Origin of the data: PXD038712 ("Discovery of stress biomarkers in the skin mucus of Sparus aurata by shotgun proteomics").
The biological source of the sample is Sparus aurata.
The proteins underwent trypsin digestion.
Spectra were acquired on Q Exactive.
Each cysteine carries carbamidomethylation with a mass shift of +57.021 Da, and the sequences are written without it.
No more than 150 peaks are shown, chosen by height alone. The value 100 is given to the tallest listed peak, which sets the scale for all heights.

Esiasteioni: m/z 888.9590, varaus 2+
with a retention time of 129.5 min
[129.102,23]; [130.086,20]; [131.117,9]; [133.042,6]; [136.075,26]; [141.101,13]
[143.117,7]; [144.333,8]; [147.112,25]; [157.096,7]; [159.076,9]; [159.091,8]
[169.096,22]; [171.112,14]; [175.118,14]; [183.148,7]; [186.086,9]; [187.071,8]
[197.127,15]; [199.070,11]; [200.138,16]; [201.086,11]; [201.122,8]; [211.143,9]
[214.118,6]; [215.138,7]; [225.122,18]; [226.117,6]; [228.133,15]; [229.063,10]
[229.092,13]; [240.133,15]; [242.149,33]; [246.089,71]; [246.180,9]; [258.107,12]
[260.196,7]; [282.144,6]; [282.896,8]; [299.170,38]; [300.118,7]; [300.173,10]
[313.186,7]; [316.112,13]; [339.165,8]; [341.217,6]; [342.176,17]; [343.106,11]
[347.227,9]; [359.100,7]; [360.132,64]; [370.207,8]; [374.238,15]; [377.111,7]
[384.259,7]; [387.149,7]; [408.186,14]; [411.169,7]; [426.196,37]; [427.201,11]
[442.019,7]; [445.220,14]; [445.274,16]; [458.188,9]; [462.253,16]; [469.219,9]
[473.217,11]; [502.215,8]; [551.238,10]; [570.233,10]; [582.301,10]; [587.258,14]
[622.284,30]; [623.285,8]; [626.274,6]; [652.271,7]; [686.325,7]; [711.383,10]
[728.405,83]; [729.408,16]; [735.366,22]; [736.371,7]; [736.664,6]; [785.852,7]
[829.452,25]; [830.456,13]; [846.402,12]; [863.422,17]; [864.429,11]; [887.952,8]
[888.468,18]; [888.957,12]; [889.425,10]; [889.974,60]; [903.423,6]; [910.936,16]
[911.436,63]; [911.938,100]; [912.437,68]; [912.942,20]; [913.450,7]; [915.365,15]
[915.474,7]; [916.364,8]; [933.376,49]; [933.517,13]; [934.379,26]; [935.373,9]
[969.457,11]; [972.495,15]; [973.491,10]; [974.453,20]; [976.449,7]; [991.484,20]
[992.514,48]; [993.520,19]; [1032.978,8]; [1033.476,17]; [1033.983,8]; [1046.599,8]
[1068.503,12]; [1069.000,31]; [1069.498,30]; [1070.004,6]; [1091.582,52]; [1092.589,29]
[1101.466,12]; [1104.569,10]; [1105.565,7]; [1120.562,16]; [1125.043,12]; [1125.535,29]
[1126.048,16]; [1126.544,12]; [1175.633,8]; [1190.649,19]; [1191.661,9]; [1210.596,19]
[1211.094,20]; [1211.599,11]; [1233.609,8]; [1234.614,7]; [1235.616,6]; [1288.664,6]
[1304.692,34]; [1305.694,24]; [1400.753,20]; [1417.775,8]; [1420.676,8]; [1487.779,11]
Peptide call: MNNINVVYTPWANLK
P(correct): 99%
Elemental formula: C81H125N21O22S; Monoisotopic mass: 1775.9029 Da; Bonds covered: 12 of 14; Source protein: Coiled-coil domain-containing protein 25 (CCDC25, A0A671VV61); Location: 84-98; Species: Sparus aurata; Neutral mass: 1775.903 Da
Assignments:
  129.102 y1-H2O
  130.086 y1-NH3
  136.075 imm Y
  147.112 y1
  159.091 imm W
  229.063 b2-NH3
  246.089 b2
  260.196 y2
  299.170 internal ANL
  300.173 internal ANL isotope
  313.186 internal NVV
  342.176 internal NNI
  343.106 b3-NH3
  360.132 b3
  374.238 y3
  445.220 a4
  445.274 y4
  469.219 internal PWAN
  473.217 b4
  570.233 b5-NH3
  582.301 internal PWANL
  587.258 b5
  686.325 b6
  711.383 y6-NH3
  728.405 y6
  729.408 y6 isotope
  829.452 y7
  830.456 y7 isotope
  888.957 p 2+
  992.514 y8
  993.520 y8 isotope
  1091.582 y9
  1092.589 y9 isotope
  1190.649 y10
  1191.661 y10 isotope
  1304.692 y11
  1305.694 y11 isotope
  1400.753 y12-NH3
  1417.775 y12